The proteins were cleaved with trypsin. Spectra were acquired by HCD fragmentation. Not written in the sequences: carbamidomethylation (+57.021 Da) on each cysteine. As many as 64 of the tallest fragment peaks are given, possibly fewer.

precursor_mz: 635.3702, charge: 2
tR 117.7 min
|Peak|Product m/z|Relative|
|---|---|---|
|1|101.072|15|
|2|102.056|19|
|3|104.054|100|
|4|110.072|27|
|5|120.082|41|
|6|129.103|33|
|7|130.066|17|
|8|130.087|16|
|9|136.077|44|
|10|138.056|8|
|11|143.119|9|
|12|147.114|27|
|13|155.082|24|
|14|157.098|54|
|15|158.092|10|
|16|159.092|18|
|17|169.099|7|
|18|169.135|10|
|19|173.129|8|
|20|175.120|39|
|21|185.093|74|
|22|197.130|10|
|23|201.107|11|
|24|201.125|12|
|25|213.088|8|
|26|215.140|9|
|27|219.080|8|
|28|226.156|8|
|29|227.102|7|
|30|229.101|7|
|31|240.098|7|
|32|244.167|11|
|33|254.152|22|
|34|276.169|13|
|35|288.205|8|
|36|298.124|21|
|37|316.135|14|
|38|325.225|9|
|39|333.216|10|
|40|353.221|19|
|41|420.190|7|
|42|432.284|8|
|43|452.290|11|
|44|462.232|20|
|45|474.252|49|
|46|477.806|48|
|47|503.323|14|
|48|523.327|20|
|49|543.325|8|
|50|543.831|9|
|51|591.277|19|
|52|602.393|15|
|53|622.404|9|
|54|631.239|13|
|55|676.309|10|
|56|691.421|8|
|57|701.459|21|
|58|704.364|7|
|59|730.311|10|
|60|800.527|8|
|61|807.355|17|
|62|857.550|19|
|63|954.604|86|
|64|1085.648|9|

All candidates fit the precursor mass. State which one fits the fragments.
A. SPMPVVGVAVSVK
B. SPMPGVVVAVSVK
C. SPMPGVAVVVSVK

The answer is B.

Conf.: very high
What each peak is:
M immonium: 104.054
y1-18: 129.103
y1-17: 130.087
y1: 147.114
PG internal: 155.082
a2: 157.098
b2: 185.093
PM-28 internal: 201.107
PM internal: 229.101
PGV internal: 254.152
b3-18: 298.124
b3: 316.135
y3: 333.216
PGVV internal: 353.221
y4: 432.284
PGVVV internal: 452.290
y10(2+): 477.806
y5: 503.323
PGVVVA internal: 523.327
y11(2+): 543.325
y11(2+)+i: 543.831
y6: 602.393
y7: 701.459
y8: 800.527
y9: 857.550
y10: 954.604
y11: 1085.648
Looks chimeric with: AM[Oxidation]ADPEVQQIMSDPAMR (3+, m/z 635.96): y1 175.120, b2 219.080, y4 474.252, b6 631.239, y6 676.309, b7 730.311, y7 807.355